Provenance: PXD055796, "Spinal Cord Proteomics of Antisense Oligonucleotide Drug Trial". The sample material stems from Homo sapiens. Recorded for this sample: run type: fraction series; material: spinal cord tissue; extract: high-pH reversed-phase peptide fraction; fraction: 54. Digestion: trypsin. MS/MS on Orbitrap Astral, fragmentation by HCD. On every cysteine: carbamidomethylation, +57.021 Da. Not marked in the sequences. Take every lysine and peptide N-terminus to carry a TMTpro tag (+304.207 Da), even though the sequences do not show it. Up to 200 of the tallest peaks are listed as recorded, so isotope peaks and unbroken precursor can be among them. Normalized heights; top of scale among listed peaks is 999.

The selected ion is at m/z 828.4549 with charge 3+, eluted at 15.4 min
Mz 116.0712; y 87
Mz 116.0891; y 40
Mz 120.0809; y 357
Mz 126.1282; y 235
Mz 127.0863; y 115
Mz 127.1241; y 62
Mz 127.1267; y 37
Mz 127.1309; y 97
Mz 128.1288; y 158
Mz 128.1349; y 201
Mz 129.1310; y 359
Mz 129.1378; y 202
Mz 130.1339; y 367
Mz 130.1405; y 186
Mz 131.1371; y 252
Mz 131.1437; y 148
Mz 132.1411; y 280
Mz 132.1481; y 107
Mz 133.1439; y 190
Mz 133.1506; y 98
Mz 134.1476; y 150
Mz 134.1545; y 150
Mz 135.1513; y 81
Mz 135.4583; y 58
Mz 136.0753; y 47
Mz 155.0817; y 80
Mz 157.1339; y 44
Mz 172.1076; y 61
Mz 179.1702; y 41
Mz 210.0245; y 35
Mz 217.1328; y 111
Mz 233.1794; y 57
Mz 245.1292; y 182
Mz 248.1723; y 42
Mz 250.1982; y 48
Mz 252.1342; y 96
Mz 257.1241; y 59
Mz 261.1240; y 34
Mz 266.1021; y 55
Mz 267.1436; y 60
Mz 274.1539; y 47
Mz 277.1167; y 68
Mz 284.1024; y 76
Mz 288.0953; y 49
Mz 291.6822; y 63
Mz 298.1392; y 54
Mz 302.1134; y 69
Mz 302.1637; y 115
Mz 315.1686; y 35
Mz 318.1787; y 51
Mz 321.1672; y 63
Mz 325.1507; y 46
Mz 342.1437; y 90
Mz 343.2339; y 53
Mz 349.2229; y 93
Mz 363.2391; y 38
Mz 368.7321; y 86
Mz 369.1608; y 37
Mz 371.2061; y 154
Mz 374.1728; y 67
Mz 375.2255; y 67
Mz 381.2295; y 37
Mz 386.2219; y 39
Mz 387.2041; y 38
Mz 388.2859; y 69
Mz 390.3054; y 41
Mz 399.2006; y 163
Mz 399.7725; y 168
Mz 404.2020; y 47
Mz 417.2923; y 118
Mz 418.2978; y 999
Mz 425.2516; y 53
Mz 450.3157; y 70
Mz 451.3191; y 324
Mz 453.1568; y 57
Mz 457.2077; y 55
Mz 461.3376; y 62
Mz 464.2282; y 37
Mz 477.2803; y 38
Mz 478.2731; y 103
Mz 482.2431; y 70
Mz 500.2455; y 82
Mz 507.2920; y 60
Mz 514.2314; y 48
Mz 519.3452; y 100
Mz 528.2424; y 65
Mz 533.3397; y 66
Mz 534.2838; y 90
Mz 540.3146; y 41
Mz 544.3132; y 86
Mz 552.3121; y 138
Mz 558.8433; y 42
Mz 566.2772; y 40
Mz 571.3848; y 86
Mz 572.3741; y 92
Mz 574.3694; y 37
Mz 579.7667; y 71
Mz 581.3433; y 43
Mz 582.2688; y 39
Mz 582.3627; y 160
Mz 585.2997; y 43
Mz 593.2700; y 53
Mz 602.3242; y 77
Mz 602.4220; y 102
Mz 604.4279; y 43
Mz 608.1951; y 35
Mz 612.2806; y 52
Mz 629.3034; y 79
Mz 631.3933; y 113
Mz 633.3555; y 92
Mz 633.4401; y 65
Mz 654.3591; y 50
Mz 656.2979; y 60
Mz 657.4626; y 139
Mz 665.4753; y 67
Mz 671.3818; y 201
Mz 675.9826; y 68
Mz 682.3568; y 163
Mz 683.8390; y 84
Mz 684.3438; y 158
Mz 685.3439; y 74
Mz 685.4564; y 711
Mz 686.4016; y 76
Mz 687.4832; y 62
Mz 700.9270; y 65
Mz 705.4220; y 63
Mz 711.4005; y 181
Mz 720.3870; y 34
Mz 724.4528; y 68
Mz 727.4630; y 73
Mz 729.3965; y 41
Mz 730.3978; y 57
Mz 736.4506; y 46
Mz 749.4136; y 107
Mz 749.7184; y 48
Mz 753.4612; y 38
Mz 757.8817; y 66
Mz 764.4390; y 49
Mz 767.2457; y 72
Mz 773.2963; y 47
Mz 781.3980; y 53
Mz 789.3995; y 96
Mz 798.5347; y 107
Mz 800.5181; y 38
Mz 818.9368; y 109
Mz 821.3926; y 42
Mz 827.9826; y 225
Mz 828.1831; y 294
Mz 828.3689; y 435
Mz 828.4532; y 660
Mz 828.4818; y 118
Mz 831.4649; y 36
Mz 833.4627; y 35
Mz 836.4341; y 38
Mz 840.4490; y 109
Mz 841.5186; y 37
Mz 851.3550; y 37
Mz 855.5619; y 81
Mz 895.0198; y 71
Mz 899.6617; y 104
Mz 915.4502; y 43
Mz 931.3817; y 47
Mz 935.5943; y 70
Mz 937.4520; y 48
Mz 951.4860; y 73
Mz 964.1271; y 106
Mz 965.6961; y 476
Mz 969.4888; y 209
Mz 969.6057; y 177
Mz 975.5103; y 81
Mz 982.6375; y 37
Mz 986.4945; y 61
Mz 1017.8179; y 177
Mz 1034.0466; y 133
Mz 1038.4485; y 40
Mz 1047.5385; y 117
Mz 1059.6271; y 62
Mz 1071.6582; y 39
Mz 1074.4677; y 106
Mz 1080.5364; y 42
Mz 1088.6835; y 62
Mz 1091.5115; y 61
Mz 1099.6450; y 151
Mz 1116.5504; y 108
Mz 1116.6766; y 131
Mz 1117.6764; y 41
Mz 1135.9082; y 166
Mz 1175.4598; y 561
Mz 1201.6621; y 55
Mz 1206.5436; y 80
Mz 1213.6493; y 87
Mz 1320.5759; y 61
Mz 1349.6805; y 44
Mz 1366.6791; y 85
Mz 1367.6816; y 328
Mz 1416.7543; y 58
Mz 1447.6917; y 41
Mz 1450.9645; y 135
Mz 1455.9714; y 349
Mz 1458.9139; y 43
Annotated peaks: 451.3191 y1 +K, 582.3627 y2 +M, 291.6822 y2 2+, 711.4005 y3 +E, 840.4490 y4 +E, 969.4888 y5 +E, 1116.5504 y6 +F, 1367.6816 y9 +PGP, 684.3438 y9 2+, 757.8817 y10 2+ +F, 418.2978 b1 +L, 572.3741 b3 +PG, 685.4564 b4 +L, 798.5347 b5 +L, 855.5619 b6 +G, 969.6057 b7 +N, 1116.6766 b8 +F, 951.4860 y5-H2O, 1349.6805 y9-H2O, 1099.6450 b8-NH3, 390.3054 a1, 657.4626 a4, 1088.6835 a8, 828.4532 precursor 3+, 252.1342 internal PGP, 374.1728 internal PFE, 399.2006 internal FPGP, 528.2424 internal PGPFE, 552.3121 internal PGLLGN, 120.0809 F immonium, 126.1282 reporter ion, 127.1241 reporter ion, 127.1267 reporter ion, 127.1309 reporter ion, 128.1288 reporter ion, 128.1349 reporter ion, 129.1310 reporter ion, 129.1378 reporter ion, 130.1339 reporter ion, 130.1405 reporter ion, 131.1371 reporter ion, 131.1437 reporter ion, 132.1411 reporter ion, 132.1481 reporter ion, 133.1439 reporter ion, 133.1506 reporter ion, 134.1476 reporter ion, 134.1545 reporter ion, 135.1513 reporter ion, 1117.6764 b8 iso1
Suggested sequence: LPGLLGNFPGPFEEEMK
Estimated confidence: confident, 99%
Modifications: only the fixed ones
Molecular formula: C103[13C]14H181N21[15N]4O31S
Theoretical neutral mass: 2482.3427 Da
Share of listed intensity explained: 44%
Bonds covered: 13 of 16
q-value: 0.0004
Protein: Acid ceramidase (ASAH1, Q13510)
Organism: Homo sapiens